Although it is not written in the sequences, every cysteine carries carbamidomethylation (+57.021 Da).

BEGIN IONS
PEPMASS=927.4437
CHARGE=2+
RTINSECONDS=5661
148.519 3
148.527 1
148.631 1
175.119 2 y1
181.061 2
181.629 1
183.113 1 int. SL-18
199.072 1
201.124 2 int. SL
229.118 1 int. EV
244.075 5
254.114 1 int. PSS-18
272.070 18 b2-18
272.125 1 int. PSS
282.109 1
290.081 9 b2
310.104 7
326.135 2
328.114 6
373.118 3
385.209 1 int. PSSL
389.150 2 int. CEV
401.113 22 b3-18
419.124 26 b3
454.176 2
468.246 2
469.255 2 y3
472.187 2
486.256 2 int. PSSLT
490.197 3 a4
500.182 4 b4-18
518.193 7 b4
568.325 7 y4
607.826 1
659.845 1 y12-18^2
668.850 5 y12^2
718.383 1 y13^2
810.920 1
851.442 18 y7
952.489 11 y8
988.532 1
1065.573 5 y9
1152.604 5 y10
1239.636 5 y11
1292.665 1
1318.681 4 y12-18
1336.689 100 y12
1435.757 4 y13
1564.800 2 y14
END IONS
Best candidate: ECEVPSSLTPADVFFR
Estimated confidence: high
Chemical formula: C82H124N20O27S
Calculated monoisotopic mass: 1852.8666 Da
Precursor mass error: +3.4 ppm
Backbone bonds with an ion: 11 of 15
Precursor neutral mass: 1852.873 Da
Stretches of unproven order: E1-C2, P10-D12

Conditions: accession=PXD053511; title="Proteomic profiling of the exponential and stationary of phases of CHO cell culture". Material from Cricetulus griseus was analysed. Sample details: strain: CHO-K1GS (non-antibody producing); material: cell pellet; medium: CD FortiCHO with 4 mM L-glutamine; treatment: cycloheximide before harvest; dose: 100 µg/ml for 5 min; time: 96 h (exponential phase). Peptides were produced with trypsin as the protease. Spectra from Orbitrap Eclipse, fragmentation method HCD.